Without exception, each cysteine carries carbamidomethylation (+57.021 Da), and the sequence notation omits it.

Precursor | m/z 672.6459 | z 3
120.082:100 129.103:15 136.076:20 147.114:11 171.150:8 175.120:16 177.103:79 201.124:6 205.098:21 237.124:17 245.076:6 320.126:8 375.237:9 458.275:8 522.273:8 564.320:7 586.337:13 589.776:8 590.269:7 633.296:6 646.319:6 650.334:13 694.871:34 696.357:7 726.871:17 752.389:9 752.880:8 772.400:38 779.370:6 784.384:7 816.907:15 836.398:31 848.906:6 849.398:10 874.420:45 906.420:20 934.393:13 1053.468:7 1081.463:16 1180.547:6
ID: GFDEDVRDFVGEQM(ox)SLR
Conf.: very high
Chemical formula: C85H130N24O31S; Bonds covered: 12 of 16; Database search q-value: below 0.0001; Measured neutral mass: 2014.916 Da
Fragment annotation: 120.082 [immonium F], 177.103 [a2], 874.420 [y15-CH4SO(2+)], 772.400 [y7-CH4SO], 694.871 [y12-CH4SO(2+)], 836.398 [y7], 205.098 [b2], 906.420 [y15(2+)], 726.871 [y12(2+)], 1081.463 [b9], 175.120 [y1], 816.907 [y14-CH4SO(2+)], 934.393 [b8], 650.334 [y5], 586.337 [y5-CH4SO], 375.237 [y3], 752.389 [y13-CH4SO(2+)], 522.273 [y4], 320.126 [b3], 458.275 [y4-CH4SO], 1053.468 [a9], 784.384 [y13(2+)], 245.076 [DE internal], 779.370 [y6], 201.124 [SL internal], 848.906 [y14(2+)]

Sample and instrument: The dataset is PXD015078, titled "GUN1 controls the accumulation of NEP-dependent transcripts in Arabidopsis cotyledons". This sample is of Arabidopsis thaliana origin. Peptides were generated by digestion with trypsin. Instrument for these spectra: Q Exactive.